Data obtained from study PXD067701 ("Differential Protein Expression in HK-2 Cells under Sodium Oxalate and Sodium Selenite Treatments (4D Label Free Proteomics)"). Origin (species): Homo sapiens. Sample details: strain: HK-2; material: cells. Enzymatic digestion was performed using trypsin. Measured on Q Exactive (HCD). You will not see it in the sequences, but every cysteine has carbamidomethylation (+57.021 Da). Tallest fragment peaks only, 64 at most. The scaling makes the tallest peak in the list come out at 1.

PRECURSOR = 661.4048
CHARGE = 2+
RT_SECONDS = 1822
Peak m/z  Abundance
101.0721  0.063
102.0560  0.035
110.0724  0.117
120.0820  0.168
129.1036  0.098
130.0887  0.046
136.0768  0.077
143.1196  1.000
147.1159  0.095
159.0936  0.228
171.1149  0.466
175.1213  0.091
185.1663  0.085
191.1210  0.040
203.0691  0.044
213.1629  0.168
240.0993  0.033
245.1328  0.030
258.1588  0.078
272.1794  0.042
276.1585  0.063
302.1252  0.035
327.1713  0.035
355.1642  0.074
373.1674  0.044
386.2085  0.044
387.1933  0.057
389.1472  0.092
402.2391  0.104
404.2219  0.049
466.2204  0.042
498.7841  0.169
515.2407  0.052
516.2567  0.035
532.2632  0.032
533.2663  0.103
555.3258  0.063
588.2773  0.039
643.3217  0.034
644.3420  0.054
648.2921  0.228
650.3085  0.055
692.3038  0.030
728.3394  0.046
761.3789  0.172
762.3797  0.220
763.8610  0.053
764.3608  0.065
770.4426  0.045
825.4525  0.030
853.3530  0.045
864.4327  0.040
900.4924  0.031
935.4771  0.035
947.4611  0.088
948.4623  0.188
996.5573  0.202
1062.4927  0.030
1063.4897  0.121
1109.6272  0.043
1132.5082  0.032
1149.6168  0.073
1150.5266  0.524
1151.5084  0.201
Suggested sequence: VILPEIQKPER (prob. 55%); something else (prob. 45%)
Interpreted peaks: {"175.1213": "y1", "996.5573": "y8", "498.7841": "y8++", "555.3258": "y9++", "213.1629": "b2", "185.1663": "a2", "101.0721": "imm. Q", "102.0560": "imm. E"}